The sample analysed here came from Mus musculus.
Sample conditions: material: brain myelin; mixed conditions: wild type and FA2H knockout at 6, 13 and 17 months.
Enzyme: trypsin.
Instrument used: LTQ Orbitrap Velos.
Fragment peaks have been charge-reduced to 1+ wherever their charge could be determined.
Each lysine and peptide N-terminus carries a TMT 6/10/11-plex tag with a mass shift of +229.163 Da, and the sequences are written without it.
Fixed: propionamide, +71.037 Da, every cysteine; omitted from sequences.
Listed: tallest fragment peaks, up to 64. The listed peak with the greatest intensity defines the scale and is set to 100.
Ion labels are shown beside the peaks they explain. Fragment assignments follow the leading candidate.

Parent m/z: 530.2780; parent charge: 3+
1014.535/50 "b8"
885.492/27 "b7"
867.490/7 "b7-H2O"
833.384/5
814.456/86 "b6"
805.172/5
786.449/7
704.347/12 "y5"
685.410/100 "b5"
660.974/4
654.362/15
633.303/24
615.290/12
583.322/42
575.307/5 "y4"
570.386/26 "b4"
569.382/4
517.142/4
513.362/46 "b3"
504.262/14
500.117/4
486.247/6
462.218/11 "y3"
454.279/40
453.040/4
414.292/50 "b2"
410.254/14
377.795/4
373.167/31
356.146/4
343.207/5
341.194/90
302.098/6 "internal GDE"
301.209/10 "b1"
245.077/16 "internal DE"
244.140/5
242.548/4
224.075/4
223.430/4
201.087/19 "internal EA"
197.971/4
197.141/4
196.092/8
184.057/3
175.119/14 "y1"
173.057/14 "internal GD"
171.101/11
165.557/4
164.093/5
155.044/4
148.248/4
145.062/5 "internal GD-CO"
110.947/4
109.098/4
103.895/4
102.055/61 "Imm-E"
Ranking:
1. ALVGDEAELP(+15.99)CR, probable
Mods: oxidation on P10
Explained intensity: 57%
Source protein: Myelin-oligodendrocyte glycoprotein (Mog, Q61885)
Protein positions: 42-53
Protein's organism: Mus musculus
Precursor neutral mass: 1587.812 Da
Stretches of unproven order: P10-C11